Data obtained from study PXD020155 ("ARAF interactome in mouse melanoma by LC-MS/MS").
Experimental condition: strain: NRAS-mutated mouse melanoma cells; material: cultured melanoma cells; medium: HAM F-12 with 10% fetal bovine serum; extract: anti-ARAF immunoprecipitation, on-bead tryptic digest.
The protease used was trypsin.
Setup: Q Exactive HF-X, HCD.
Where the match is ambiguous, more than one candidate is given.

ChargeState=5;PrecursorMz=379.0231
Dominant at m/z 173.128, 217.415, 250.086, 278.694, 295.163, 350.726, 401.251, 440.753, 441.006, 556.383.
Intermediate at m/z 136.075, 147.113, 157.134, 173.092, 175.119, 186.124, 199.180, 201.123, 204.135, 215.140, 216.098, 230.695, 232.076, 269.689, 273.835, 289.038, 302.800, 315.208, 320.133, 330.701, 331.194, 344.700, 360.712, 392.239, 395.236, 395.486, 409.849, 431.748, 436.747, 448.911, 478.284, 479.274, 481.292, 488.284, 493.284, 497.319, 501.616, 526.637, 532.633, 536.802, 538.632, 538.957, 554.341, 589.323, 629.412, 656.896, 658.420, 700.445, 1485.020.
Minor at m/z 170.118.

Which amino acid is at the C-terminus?
Lysine (K).

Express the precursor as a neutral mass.
The neutral mass is 1890.079 Da, from (m/z − 1.00728) × 5.

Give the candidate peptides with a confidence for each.
LEAHIRVPSSTAGRVIGK - 0.99

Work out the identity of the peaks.
y1 = 147.11 | y2-H2O = 186.12 | y2 = 204.14 | a2 = 215.14 | b7^3 = 273.84 | y6^2 = 315.21 | y7^2 = 350.73 | b6^2 = 360.71 | y8^2 = 401.25 | y10-H2O^2 = 479.27 | y10^2 = 488.28 | b9-H2O^2 = 493.28 | y11^2 = 536.80 | y6 = 629.41 | y7 = 700.45

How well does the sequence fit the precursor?
With a calculated m/z of 379.0233, the error comes to -0.4 ppm.

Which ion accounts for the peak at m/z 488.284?
Peak at m/z 488.284, assigned y10^2: the last 10 residues (SSTAGRVIGK), charge 2+.

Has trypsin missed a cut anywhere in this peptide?
The enzyme failed to cut after R6 and R14, giving a count of 2.

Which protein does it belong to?
Insulin-like growth factor 2 mRNA-binding protein 2 (Igf2bp2, Q5SF07), residues 503 to 520.